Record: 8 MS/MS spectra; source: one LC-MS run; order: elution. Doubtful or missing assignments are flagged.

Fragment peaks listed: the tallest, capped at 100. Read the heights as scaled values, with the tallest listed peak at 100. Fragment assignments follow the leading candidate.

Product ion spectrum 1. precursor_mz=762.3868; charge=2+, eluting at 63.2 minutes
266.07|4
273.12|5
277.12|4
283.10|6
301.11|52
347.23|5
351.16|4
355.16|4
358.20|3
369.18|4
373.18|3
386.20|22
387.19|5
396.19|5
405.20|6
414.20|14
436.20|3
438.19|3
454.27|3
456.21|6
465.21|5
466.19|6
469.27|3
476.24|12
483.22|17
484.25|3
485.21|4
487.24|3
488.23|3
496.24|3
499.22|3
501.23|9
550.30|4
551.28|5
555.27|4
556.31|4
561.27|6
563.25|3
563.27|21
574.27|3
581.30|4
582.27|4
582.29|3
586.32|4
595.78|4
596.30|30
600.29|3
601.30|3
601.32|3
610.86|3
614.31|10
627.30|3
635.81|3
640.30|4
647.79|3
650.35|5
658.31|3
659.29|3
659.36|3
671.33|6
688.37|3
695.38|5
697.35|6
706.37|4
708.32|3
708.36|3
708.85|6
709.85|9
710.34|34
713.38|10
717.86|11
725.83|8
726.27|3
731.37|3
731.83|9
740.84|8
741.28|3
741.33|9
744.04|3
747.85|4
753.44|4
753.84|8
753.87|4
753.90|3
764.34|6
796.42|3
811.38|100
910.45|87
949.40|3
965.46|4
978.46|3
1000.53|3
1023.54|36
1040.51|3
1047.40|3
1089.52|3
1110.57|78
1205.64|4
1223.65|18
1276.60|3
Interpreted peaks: 476.24 (y4), 563.27 (y5), 710.34 (y6), 811.38 (y7), 910.45 (y8), 1023.54 (y9), 1110.57 (y10), 1223.65 (y11), 301.11 (b3), 414.20 (b4), 501.23 (b5), 614.31 (b6), 713.38 (b7), 1205.64 (y11-H2O), 283.10 (b3-H2O), 396.19 (b4-H2O), 483.22 (b5-H2O), 596.30 (b6-H2O), 695.38 (b7-H2O), 796.42 (b8-H2O), 273.12 (a3), 386.20 (a4), 586.32 (a6), 753.87 (prec-NH3 2+)
Ranking:
  DGQISLVTFSSEP[+15.9949]K - more likely than not, 70%
  none of these - less likely, 30%

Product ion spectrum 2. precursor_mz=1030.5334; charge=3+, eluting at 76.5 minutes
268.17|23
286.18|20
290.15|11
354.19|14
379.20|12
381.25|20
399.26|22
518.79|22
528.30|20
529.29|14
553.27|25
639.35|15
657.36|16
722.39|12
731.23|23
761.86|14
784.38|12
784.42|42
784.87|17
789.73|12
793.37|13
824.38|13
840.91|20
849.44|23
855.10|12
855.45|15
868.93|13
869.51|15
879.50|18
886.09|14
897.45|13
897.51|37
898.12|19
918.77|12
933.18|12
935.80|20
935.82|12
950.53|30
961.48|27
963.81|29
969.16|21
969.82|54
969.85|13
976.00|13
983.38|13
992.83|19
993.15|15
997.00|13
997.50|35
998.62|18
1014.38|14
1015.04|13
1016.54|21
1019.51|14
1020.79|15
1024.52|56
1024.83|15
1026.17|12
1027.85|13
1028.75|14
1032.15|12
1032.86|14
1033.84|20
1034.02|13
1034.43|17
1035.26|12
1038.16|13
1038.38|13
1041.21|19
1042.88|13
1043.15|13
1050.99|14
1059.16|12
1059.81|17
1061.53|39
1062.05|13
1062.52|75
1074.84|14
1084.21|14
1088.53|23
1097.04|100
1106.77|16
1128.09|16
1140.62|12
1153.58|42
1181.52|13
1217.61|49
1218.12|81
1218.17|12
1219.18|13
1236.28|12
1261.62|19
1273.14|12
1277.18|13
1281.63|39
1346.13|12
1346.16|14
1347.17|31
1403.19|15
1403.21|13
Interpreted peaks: 518.79 (y8 2+), 784.38 (y13 2+), 840.91 (y14 2+), 897.45 (y15 2+), 961.48 (y16 2+), 997.00 (y17 2+), 1061.53 (y18 2+), 1097.04 (y19 2+), 1153.58 (y20 2+), 1217.61 (y21 2+), 1281.63 (y22 2+), 1346.16 (y23 2+), 969.16 (y25 3+), 992.83 (y26 3+), 286.18 (b3), 399.26 (b4), 528.30 (b5), 784.42 (b7), 897.51 (b8), 1019.51 (y8-NH3), 1088.53 (y19-NH3 2+), 1273.14 (y22-NH3 2+), 268.17 (b3-H2O), 381.25 (b4-H2O), 879.50 (b8-H2O), 950.53 (b9-H2O), 869.51 (a8), 1024.52 (prec-H2O 3+), 1218.12 (y21 2+ isotope)
Ranking:
  IATLEQQLAEAQLIAEDSD[+14.0157]RKYDEVAR - less likely, 20%
  IATLEQQLAEAQLIAED[+14.0157]SDRKYDEVAR - less likely, 20%
  IATLEQQLAEAQLIAE[+14.0157]DSDRKYDEVAR - less likely, 15%
  IATLEQQLAEAQLIAEDSDRKYD[+14.0157]EVAR - less likely, 10%
  none of these - less likely, 35%
Localization is not certain.

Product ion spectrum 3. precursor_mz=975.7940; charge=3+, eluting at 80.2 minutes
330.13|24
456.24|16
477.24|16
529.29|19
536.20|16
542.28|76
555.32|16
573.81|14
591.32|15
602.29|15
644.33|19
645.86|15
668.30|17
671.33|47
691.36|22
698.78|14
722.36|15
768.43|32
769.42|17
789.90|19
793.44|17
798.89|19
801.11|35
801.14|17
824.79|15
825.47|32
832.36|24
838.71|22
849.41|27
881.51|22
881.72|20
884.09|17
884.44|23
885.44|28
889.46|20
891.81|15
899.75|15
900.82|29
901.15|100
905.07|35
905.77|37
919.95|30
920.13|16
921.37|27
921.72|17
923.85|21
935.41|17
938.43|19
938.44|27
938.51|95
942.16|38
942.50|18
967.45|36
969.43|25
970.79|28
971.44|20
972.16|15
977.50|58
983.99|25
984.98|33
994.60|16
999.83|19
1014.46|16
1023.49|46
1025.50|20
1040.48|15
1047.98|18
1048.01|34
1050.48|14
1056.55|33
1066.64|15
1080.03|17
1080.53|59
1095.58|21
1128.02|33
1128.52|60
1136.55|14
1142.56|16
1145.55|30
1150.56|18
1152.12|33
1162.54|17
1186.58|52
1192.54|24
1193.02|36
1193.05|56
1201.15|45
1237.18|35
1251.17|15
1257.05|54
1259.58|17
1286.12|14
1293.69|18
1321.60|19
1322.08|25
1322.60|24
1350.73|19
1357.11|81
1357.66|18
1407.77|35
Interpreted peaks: 1056.55 (y8), 919.95 (y16 2+), 983.99 (y17 2+), 1048.01 (y19 2+), 1128.02 (y20 2+), 1192.54 (y21 2+), 1257.05 (y22 2+), 1321.60 (y23 2+), 1357.11 (y24 2+), 905.07 (y24 3+), 542.28 (b5), 671.33 (b6), 1128.52 (y20 2+ isotope), 1193.05 (y21 2+ isotope)
Ranking:
  IVAEEEC[+57.0215]GAQPAATMQ[-17.0265]AEPYFVDFLR - less likely, 25%
  none of these - more likely than not, 75%

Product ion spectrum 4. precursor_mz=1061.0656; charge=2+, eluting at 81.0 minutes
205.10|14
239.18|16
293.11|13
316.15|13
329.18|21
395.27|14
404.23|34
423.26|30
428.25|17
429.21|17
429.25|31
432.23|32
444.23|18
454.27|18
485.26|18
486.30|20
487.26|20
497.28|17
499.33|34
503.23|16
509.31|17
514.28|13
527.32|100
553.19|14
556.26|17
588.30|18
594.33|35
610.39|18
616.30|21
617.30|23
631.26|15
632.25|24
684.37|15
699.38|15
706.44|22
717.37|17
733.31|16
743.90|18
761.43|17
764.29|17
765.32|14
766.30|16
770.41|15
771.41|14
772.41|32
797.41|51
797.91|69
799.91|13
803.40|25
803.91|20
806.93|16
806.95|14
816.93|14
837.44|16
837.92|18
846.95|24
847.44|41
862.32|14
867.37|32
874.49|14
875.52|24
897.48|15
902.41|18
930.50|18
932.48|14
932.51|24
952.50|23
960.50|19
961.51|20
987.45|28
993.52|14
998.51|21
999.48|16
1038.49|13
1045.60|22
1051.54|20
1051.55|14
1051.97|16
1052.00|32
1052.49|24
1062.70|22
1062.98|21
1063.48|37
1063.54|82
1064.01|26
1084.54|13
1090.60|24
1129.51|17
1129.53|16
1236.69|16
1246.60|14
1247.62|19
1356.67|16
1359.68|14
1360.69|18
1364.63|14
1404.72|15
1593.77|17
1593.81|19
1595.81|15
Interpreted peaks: 1246.60 (y10), 1359.68 (y11), 1593.81 (y13), 797.41 (y13 2+), 846.95 (y14 2+), 960.50 (y16 2+), 329.18 (b3), 428.25 (b4), 527.32 (b5), 761.43 (b7), 1090.60 (b10), 837.92 (y14-H2O 2+), 509.31 (b5-H2O), 499.33 (a5), 1051.55 (prec-H2O 2+), 797.91 (y13 2+ isotope), 1360.69 (y11 isotope)
Ranking:
  TVQVVPHITDAIQEWVER selected as M+1 - about even, 55%
  none of these - about even, 45%

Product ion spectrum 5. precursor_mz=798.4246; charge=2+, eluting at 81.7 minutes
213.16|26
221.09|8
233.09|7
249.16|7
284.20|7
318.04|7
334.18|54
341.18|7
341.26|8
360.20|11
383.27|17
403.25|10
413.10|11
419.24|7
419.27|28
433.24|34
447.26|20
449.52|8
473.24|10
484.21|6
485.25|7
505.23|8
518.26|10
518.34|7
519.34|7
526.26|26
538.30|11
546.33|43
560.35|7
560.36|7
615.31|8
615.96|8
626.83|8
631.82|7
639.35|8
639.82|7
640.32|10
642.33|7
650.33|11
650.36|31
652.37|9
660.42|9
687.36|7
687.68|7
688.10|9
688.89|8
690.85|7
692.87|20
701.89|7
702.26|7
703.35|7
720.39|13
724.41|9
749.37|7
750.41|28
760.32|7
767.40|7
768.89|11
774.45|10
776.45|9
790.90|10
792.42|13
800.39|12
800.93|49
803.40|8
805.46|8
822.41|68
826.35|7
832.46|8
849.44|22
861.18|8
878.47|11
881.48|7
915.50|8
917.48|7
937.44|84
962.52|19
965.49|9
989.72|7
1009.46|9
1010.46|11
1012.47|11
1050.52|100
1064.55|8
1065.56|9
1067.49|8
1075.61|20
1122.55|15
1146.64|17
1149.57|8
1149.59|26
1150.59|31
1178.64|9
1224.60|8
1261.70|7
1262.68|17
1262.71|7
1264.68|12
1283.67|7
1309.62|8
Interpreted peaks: 650.36 (y6), 822.41 (y8), 937.44 (y9), 1050.52 (y10), 1149.59 (y11), 1262.68 (y12), 334.18 (b3), 447.26 (b4), 546.33 (b5), 774.45 (b7), 419.27 (a4), 518.34 (a5), 284.20 (internal GII), 383.27 (internal GIIV), 1150.59 (y11 isotope)
Ranking:
  YGIIVIDGN[+0.9840]GSLFAR - almost certain, 98%
Cleavages seen: 6 of 14
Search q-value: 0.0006

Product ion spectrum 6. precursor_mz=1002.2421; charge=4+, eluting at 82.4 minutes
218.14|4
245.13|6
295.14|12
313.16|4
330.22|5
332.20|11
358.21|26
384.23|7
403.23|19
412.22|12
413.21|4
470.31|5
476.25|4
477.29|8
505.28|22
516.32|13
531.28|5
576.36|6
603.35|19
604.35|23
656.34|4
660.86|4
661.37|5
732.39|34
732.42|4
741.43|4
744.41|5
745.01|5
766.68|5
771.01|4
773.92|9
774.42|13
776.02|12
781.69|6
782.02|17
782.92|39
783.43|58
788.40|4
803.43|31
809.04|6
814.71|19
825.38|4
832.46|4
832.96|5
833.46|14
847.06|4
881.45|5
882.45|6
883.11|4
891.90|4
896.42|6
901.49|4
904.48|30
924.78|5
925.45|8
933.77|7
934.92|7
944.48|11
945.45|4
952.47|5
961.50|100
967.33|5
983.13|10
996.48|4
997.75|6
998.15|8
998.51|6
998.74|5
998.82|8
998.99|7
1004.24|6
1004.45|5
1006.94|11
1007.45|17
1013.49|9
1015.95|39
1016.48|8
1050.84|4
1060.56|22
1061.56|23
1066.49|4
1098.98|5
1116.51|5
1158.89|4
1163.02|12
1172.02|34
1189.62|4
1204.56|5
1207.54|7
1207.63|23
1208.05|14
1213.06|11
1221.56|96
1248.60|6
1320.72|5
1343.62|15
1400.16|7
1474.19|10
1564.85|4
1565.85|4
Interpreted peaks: 332.20 (y3), 403.23 (y4), 516.32 (y5), 603.35 (y6), 732.39 (y7), 803.43 (y8), 904.48 (y9), 961.50 (y10), 1060.56 (y11), 1207.63 (y12), 1320.72 (y13), 660.86 (y13 2+), 1564.85 (y15), 782.92 (y15 2+), 832.46 (y16 2+), 1221.56 (y34 3+), 470.31 (b4), 1013.49 (b9), 944.48 (y10-NH3), 1189.62 (y12-H2O), 773.92 (y15-H2O 2+), 774.42 (y15-NH3 2+), 1061.56 (y20-NH3 2+), 996.48 (b9-NH3), 245.13 (internal PF), 358.21 (internal PFI), 412.22 (internal PSQV), 505.28 (internal PFIF), 604.35 (internal PFIFV), 656.34 (internal PSQVPF), 783.43 (y15 2+ isotope), 832.96 (y16 2+ isotope), 833.46 (y16 2+ 2nd isotope), 1565.85 (y15 isotope)
Ranking:
  VKIEGDNEQPTAHDESNYPSQVPFIFVGTAESIANAK selected as M+3 - about even, 55%
  VKIEGDNEQPTAHDESN[+0.9840]YPSQVPFIFVGTAESIANAK selected as M+2 - less likely, 25%
  none of these - less likely, 20%
The extra dalton could be deamidation or an isotope peak.

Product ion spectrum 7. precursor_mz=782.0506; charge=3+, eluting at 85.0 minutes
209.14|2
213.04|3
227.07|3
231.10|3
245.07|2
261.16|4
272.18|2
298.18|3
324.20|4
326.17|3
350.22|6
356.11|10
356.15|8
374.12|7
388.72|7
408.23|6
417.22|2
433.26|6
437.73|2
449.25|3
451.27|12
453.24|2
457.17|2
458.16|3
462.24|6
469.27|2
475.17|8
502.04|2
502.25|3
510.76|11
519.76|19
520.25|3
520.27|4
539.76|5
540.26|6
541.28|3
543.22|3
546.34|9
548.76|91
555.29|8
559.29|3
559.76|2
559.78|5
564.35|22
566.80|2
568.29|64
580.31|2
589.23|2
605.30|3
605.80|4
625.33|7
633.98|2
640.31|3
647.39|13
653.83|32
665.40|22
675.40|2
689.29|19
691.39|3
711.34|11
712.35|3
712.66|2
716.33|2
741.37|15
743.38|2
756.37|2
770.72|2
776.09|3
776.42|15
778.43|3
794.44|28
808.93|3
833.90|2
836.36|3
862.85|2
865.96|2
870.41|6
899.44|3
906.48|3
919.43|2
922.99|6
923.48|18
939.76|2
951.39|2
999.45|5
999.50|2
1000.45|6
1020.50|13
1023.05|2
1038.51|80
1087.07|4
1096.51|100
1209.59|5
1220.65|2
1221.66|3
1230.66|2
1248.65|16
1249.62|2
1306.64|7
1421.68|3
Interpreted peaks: no ion series assigned
Ranking: none found

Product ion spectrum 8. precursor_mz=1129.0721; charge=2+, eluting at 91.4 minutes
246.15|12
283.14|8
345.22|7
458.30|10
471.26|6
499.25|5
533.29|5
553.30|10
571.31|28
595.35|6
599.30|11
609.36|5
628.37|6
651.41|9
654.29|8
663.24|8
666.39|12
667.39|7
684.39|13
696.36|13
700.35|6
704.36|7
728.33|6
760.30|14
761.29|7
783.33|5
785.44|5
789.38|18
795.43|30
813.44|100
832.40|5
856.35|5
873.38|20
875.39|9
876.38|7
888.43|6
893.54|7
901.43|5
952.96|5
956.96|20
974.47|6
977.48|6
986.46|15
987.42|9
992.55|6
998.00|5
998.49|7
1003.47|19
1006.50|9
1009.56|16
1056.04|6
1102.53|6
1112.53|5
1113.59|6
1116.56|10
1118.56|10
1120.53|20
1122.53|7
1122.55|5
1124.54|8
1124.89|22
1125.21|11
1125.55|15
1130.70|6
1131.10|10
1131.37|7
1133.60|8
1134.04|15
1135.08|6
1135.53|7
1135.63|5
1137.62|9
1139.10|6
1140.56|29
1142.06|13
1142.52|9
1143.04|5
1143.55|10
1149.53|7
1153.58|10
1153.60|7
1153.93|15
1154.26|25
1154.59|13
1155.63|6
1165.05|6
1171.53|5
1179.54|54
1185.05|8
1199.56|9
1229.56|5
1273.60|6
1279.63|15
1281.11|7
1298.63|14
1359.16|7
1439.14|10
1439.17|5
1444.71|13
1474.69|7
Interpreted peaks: 246.15 (y2), 345.22 (y3), 458.30 (y4), 1120.53 (y10), 1444.71 (y13), 571.31 (b6), 684.39 (b7), 813.44 (b8), 1009.56 (b10), 1137.62 (b11), 553.30 (b6-H2O), 795.43 (b8-H2O), 785.44 (a8)
Ranking:
  LTVADALEPVQFNDGDNIVVQ - highly likely, 90%
Cleavages seen: 8 of 20
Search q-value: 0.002

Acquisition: Material from Adineta vaga was analysed. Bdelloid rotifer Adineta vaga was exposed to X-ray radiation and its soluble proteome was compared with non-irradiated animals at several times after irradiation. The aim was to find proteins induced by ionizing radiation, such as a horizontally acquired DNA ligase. The proteins were cleaved with trypsin. The measurements were made on timsTOF Pro.